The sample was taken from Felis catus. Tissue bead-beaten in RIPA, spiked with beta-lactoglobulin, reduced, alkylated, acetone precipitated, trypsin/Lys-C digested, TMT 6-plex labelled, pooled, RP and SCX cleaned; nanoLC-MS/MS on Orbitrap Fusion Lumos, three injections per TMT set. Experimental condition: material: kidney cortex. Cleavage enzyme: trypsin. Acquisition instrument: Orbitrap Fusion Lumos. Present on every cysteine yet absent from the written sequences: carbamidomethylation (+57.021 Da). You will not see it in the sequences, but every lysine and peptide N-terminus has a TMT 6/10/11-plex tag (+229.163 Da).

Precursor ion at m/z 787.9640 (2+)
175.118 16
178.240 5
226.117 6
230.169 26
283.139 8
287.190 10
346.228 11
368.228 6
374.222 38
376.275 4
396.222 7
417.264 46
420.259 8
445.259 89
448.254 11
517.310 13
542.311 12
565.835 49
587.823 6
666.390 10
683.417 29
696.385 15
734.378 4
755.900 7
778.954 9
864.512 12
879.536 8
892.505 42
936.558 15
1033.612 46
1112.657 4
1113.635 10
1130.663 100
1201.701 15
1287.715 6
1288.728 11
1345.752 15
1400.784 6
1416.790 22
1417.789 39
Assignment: GSAPPGPVPQGLIR
Est. probability: 99%
PTMs: only the fixed ones | Formula: C68[13C]4H120N19[15N]O19 | Theoretical neutral mass: 1573.9143 Da | Precursor mass error: -0.6 ppm | Intensity explained: 84% | Bonds covered: 9 of 13 | Precursor neutral mass: 1573.913 Da | Order not fixed by the main ion series: P7-V8, P9-L12
Fragment assignments: 1130.663 is y11; 445.259 is b3; 565.835 is y11++; 417.264 is a3; 1033.612 is y10; 892.505 is b8; 374.222 is b2; 683.417 is y6; 230.169 is intact tag; 175.118 is y1; 936.558 is y9; 1201.701 is y12; 696.385 is b6; 517.310 is y10++; 542.311 is b4; 864.512 is a8; 1288.728 is y13; 346.228 is a2; 448.254 is int(PPGPV); 287.190 is b1; 1113.635 is y11-NH3; 666.390 is y6-NH3; 778.954 is prec-H2O++; 879.536 is y8; 283.139 is int(PQG); 396.222 is int(PQGL); 1287.715 is b12; 226.117 is int(PQ)